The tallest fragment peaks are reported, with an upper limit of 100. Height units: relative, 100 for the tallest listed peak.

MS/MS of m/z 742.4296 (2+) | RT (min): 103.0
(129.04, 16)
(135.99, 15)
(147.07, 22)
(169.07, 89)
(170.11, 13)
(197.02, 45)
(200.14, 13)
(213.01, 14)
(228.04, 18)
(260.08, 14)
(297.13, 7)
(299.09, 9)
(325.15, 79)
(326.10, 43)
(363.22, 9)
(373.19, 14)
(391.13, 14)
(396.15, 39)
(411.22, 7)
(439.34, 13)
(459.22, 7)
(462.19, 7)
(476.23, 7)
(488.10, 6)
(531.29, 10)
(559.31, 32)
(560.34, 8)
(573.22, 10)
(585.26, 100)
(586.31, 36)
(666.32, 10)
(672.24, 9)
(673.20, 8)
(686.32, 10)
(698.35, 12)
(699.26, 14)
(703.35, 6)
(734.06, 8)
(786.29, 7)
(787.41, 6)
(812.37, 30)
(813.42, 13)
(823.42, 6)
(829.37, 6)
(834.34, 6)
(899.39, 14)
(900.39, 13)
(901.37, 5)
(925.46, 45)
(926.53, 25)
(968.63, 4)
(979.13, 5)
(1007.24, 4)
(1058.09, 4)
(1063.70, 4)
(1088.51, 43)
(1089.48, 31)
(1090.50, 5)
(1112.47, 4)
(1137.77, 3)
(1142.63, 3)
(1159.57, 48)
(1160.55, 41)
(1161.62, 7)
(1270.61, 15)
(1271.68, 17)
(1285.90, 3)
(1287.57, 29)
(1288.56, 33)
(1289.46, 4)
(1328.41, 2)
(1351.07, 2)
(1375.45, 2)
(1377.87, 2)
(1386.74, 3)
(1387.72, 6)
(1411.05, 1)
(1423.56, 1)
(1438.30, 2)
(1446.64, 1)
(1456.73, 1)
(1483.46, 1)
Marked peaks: y1 147.07; y2 260.08; y3 373.19; y4 488.10; y5 585.26; y6 698.35; y7 812.37; y8 925.46; y9 1088.51; y10 1159.57; y11 1287.57; y12 1386.74; b2 197.02; b3 325.15; b4 396.15; b5 559.31; b6 672.24; b7 786.29; b8 899.39; y1-H2O 129.04; y10-NH3 1142.63; y11-NH3 1270.61; a2 169.07; a3 297.13; a5 531.29; imm. Y 135.99; b5 M+1 560.34; y5 M+1 586.31; y7 M+1 813.42; y8 M+1 926.53; y9 M+1 1089.48; y10 M+1 1160.55
Peptide matches:
#1 PVQAYLNIPDIIK (99%)
Chemical formula: C70H114N16O19
Calculated monoisotopic mass: 1482.8446 Da
Precursor error: +0.0 ppm
Matched intensity: 69%
Cleavages seen: 12 of 12
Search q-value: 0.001
Protein: Pyruvate carboxylase (LOC108715122, A0A1L8GCZ4)
Measured neutral mass: 1482.845 Da
Specificity: one end was not made by the enzyme
Stretches of unproven order: none

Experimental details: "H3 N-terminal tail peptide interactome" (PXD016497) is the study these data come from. Sample organism: Xenopus laevis. Streptavidin beads carrying biotinylated H3.3 tail peptides incubated with interphase or mitotic egg extracts, washed, on-bead trypsin/LysC digestion, C18 StageTip desalting; RSLCnano nanoLC coupled to an Orbitrap Fusion Tribrid; Sequest HF search (Proteome Discoverer). Recorded for this sample: material: egg extract; extract: biotinylated H3.3 N-terminal tail peptide pull-down, streptavidin beads. Protease: trypsin. MS/MS fragmentation: HCD. Fragments were measured at unit resolution, so match them within 0.5 m/z.